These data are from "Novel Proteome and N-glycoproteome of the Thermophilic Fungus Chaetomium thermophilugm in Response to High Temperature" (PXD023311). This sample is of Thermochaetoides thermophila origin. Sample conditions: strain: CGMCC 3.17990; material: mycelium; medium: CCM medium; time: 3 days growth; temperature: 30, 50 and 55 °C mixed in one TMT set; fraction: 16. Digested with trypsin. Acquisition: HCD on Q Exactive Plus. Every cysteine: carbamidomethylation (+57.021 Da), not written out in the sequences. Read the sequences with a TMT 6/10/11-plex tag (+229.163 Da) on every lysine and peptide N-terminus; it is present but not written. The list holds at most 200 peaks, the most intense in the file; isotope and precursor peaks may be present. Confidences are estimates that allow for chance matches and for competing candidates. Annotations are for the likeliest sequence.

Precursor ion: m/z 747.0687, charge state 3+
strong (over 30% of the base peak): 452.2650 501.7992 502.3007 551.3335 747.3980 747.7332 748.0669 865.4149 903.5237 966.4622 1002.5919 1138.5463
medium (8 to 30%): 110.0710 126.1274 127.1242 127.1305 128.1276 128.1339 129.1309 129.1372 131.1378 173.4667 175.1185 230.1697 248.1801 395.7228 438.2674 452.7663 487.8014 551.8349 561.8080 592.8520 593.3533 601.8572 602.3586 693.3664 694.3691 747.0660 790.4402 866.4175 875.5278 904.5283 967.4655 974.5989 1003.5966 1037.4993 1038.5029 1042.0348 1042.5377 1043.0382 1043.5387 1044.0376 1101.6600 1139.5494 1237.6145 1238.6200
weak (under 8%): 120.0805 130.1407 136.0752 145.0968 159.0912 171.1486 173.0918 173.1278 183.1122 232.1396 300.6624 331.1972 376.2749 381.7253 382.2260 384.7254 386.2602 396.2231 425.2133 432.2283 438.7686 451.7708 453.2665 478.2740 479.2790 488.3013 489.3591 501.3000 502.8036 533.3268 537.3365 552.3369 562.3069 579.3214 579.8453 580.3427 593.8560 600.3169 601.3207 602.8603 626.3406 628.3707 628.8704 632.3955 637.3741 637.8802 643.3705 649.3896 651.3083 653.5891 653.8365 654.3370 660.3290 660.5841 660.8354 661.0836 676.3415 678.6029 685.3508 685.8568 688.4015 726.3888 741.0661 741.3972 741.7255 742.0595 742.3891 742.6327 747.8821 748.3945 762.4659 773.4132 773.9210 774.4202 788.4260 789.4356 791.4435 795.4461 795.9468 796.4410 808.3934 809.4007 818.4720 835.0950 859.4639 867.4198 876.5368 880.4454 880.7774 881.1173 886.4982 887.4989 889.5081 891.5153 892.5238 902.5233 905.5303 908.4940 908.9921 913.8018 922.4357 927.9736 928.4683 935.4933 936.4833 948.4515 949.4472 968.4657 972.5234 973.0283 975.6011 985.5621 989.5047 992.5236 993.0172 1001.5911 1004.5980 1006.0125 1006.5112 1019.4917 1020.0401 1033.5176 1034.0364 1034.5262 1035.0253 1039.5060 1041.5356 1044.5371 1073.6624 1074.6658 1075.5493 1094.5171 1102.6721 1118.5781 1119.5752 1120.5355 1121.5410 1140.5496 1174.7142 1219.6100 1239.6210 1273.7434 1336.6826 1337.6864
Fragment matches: 175.1185 is y1 | 232.1396 is y2 | 478.2740 is y4 | 579.3214 is y5 | 693.3664 is y6 | 808.3934 is y7 | 865.4149 is y8 | 966.4622 is y9 | 1037.4993 is y10 | 1138.5463 is y11 | 1237.6145 is y12 | 1336.6826 is y13 | 643.3705 is b4 | 790.4402 is b5 | 395.7228 is b5^2 | 903.5237 is b6 | 452.2650 is b6^2 | 1002.5919 is b7 | 501.7992 is b7^2 | 1101.6600 is b8 | 551.3335 is b8^2 | 601.8572 is b9^2 | 1273.7434 is b10 | 637.3741 is b10^2 | 676.3415 is y6-NH3 | 948.4515 is y9-H2O | 1019.4917 is y10-H2O | 1120.5355 is y11-H2O | 1219.6100 is y12-H2O | 660.3290 is y13-NH3^2 | 626.3406 is b4-NH3 | 773.4132 is b5-NH3 | 886.4982 is b6-NH3 | 985.5621 is b7-NH3 | 592.8520 is b9-H2O^2 | 628.3707 is b10-H2O^2 | 875.5278 is a6 | 974.5989 is a7 | 1073.6624 is a8 | 741.0661 is prec-H2O^3 | 741.3972 is prec-NH3^3 | 747.0660 is prec^3 | 145.0968 is TA-CO internal | 173.0918 is TA internal | 120.0805 is Imm-F | 230.1697 is intact tag | 126.1274 is reporter ion | 127.1242 is reporter ion | 127.1305 is reporter ion | 128.1276 is reporter ion | 128.1339 is reporter ion | 129.1309 is reporter ion | 129.1372 is reporter ion | 130.1407 is reporter ion | 131.1378 is reporter ion | 396.2231 is b5^2 isotope | 452.7663 is b6^2 isotope | 453.2665 is b6^2 2nd isotope | 479.2790 is y4 isotope | 502.3007 is b7^2 isotope | 502.8036 is b7^2 2nd isotope | 551.8349 is b8^2 isotope | 552.3369 is b8^2 2nd isotope | 593.3533 is b9-H2O^2 isotope | 593.8560 is b9-H2O^2 2nd isotope | 602.3586 is b9^2 isotope | 602.8603 is b9^2 2nd isotope | 628.8704 is b10-H2O^2 isotope | 637.8802 is b10^2 isotope | 694.3691 is y6 isotope | 741.7255 is prec-NH3^3 isotope | 742.0595 is prec-NH3^3 2nd isotope | 742.3891 is prec-NH3^3 3rd isotope | 774.4202 is b5-NH3 isotope | 791.4435 is b5 isotope | 809.4007 is y7 isotope | 866.4175 is y8 isotope | 867.4198 is y8 2nd isotope | 876.5368 is a6 isotope | 887.4989 is b6-NH3 isotope | 904.5283 is b6 isotope | 905.5303 is b6 2nd isotope | 949.4472 is y9-H2O isotope | 967.4655 is y9 isotope | 968.4657 is y9 2nd isotope | 975.6011 is a7 isotope | 1003.5966 is b7 isotope | 1004.5980 is b7 2nd isotope | 1038.5029 is y10 isotope | 1039.5060 is y10 2nd isotope | 1074.6658 is a8 isotope | 1102.6721 is b8 isotope | 1121.5410 is y11-H2O isotope | 1139.5494 is y11 isotope | 1140.5496 is y11 2nd isotope | 1238.6200 is y12 isotope | 1239.6210 is y12 2nd isotope | 1337.6864 is y13 isotope
Interpretation: RGEAFLVVTATGDNTFVGR (confidence 0.99)
Mods: only the fixed ones
Mass error: -5.2 ppm
Share of listed intensity explained: 62%
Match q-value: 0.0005
From protein: Plasma membrane ATPase (CTHT_0008510, G0S027)
Protein's organism: Chaetomium thermophilum
Neutral mass: 2238.184 Da